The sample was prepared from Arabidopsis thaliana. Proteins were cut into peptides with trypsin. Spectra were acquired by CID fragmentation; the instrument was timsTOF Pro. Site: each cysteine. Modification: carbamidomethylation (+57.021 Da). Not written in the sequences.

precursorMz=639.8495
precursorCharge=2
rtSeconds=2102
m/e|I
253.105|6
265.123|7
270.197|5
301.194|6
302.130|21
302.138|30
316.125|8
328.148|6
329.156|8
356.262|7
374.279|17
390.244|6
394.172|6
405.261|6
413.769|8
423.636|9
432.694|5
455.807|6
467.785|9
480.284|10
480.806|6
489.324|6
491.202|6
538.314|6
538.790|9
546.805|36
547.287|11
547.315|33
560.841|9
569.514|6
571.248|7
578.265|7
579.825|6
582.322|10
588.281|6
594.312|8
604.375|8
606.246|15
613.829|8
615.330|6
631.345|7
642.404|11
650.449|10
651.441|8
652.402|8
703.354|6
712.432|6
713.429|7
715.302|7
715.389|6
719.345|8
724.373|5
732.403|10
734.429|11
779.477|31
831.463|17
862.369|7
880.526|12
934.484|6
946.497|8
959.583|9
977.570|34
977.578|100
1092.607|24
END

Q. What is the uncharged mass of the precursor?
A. 1277.684 Da, where the mass equals 2 times (m/z − 1.00728).

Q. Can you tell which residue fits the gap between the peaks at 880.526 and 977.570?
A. Observed 97.044, residue mass 97.053, matched to proline (P).

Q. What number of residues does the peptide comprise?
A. The peptide has 11 residues.

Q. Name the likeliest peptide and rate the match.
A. {"SVDPTEYIKVK": "99%"}

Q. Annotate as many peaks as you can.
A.
546.805 y9 2+
977.570 y8
779.477 y6
302.138 b3
1092.607 y9
374.279 y3
880.526 y7
480.284 y8-H2O 2+
732.403 internal PTEYIK
959.583 y8-H2O
631.345 precursor-NH3 2+
390.244 y6 2+